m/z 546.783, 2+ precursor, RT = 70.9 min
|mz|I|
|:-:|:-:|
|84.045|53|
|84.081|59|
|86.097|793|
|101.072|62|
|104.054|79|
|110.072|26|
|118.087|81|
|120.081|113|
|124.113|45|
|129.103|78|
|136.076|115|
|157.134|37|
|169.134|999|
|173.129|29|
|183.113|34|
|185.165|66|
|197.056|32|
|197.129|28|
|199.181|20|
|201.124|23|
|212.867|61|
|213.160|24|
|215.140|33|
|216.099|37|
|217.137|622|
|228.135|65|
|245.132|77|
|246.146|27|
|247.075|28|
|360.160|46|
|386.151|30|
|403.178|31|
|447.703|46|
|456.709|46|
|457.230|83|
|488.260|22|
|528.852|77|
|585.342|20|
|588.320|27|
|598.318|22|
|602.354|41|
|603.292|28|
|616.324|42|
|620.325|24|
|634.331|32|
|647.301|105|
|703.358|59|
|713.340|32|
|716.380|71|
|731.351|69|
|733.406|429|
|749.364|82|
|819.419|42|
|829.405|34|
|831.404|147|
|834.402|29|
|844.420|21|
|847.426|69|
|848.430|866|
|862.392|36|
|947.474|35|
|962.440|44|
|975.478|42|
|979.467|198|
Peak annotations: [(848.430, "y7"), (86.097, "immonium L/I"), (217.137, "a2"), (733.406, "y6"), (979.467, "y8"), (831.404, "y7-NH3"), (647.301, "b5"), (118.087, "y1"), (104.054, "immonium M"), (245.132, "b2"), (716.380, "y6-NH3"), (847.426, "b7"), (228.135, "y2-H2O"), (101.072, "immonium Q"), (84.045, "immonium Q-NH3"), (360.160, "b3"), (962.440, "y8-NH3"), (975.478, "b8"), (819.419, "a7"), (216.099, "int SQ"), (183.113, "int LS-H2O"), (829.405, "b7-H2O"), (403.178, "int DMR"), (173.129, "int LS-CO"), (247.075, "int MD"), (246.146, "y2"), (201.124, "int LS"), (585.342, "y5-NH3")]
First choice: LMDMRLSQV
Confidence: 0.99
Share of listed intensity explained: 61%
Bond coverage: 6 of 8
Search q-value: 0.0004
Source protein: Pre-mRNA-processing factor 6 (PRPF6, O94906)
Location: 250-258
Organism: Homo sapiens

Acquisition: Source species: Homo sapiens. Recorded for this sample: extract: MHC class I immunoprecipitated peptides. Enzyme field: none; sample not digested. Mass spectrometer: orbitrap.